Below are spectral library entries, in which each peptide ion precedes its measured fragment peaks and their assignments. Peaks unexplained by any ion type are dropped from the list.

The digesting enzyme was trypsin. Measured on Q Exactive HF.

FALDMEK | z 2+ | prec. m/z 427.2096
84.04,2 = Imm-E-H2O
84.08,12 = Imm-K-NH3
86.10,52 = Imm-L/I
102.06,3 = Imm-E
104.05,6 = Imm-M
120.08,100 = Imm-F
129.10,14 = y1-H2O
130.09,5 = y1-NH3
147.11,11 = y1
191.12,19 = a2
201.12,2 = LD-CO internal
219.11,9 = b2
229.12,3 = LD internal
258.14,5 = y2-H2O
261.09,2 = ME internal
276.16,5 = y2
300.16,4 = ALD internal
360.16,2 = LDM internal
407.19,7 = y3
522.22,6 = y4
635.30,7 = y5
706.35,4 = y6
Estimated confidence: 0.99